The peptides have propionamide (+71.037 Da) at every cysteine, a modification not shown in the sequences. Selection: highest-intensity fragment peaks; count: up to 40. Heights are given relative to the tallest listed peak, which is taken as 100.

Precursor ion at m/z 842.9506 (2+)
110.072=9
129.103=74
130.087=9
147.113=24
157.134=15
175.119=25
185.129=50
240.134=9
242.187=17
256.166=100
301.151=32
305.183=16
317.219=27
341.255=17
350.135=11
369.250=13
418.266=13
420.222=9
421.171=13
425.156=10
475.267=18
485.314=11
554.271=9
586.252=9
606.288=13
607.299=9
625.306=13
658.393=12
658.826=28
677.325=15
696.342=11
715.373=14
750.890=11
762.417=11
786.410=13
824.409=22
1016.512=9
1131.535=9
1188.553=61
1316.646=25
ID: IAALKGDNEDQNVGIK
Confidence in the match: high
Molecular formula: C71H121N21O26 | Error: +4.4 ppm | Explained intensity: 69% | Bond coverage: 10 of 15 | Order not fixed by the main ion series: N8-D10, Q11-V13, G14-I15
Annotation: 129.10: y1-H2O, 130.09: y1-NH3, 147.11: y1, 157.13: a2, 185.13: b2, 242.19: y2-H2O, 256.17: b3, 301.15: internal KGD, 317.22: y3, 341.26: a4, 369.25: b4, 658.39: y6, 658.83: y12^2+, 715.37: y13^2+, 750.89: y14^2+, 786.41: y15^2+, 1016.51: y9, 1131.54: y10, 1188.55: y11, 1316.65: y12

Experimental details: Digestion: trypsin. Instrument of acquisition: Q Exactive.